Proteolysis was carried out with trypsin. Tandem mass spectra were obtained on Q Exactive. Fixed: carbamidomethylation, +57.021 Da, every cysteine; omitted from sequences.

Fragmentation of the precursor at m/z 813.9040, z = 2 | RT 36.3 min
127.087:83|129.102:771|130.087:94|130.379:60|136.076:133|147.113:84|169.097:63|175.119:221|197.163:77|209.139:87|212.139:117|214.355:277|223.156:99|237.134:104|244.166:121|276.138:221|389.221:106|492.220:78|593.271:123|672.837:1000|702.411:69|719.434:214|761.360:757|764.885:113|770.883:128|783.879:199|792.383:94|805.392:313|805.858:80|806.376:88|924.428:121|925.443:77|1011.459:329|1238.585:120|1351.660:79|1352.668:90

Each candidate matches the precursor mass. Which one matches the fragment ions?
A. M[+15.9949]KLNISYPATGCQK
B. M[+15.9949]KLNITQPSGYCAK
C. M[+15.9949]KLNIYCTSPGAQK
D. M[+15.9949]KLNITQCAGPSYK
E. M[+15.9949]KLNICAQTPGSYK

A, peptide M[+15.9949]KLNISYPATGCQK. Ion types: b and y; matched: 10 for A, 6 for B, 6 for C, 6 for D and 6 for E.

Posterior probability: 99%
Peaks accounted for: 147.113 [y1], 492.220 [y4], 593.271 [y5], 761.360 [y7], 924.428 [y8], 1011.459 [y9], 1238.585 [y11], 1351.660 [y12], 276.138 [b2], 389.221 [b3], 129.102 [y1-H2O], 130.087 [y1-NH3], 212.139 [b2-CH4SO], 805.392 [parent-NH3(2+)], 136.076 [imm(Y)], 1352.668 [y12 13C]